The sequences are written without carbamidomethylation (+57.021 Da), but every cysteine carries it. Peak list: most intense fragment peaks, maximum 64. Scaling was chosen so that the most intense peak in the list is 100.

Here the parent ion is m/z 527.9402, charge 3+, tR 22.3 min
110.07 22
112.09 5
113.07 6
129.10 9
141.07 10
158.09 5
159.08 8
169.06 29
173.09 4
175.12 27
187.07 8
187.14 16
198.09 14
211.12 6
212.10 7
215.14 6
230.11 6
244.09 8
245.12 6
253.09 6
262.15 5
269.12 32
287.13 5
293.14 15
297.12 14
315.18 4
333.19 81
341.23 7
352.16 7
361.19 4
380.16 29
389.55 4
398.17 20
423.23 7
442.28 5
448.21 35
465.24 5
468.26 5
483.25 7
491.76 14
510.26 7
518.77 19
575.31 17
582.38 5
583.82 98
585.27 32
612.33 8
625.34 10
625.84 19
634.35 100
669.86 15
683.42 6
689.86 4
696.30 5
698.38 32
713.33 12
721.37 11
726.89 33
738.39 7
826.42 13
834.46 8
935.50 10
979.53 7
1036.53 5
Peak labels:
110.07 imm. H
112.09 imm. R-NH3
158.09 y1-NH3
159.08 a2
169.06 b2-H2O
173.09 internal-AT
175.12 y1
187.07 b2
187.14 internal-TL-CO
212.10 internal-GAT-H2O
215.14 internal-TL
230.11 internal-GAT
244.09 b3
245.12 y2-NH3
253.09 internal-HD
262.15 y2
287.13 internal-GGAT
293.14 y5 2+
297.12 b4-H2O
315.18 y3-H2O
333.19 y3
341.23 internal-LAR
398.17 b5-H2O
442.28 internal-TLAR
448.21 y4
483.25 y8-NH3 2+
491.76 y8 2+
518.77 y9-NH3 2+
575.31 y10-NH3 2+
583.82 y10 2+
585.27 y5
625.34 y11-H2O 2+
625.84 y11-NH3 2+
634.35 y11 2+
669.86 y12 2+
689.86 y13-NH3 2+
696.30 y6-NH3
698.38 y13 2+
713.33 y6
726.89 y14 2+
738.39 b8-H2O
826.42 y7
979.53 b10-H2O
1036.53 y9-NH3
Best candidate: EGGATLARLQHDASR
Probability correct: 99%
Modified residues: none
Elemental formula: C64H108N24O23
Backbone bonds with an ion: 13 of 14
Residues whose order the peaks leave open: L6-A7

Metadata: These are HCD spectra. Origin: chemical peptide synthesis.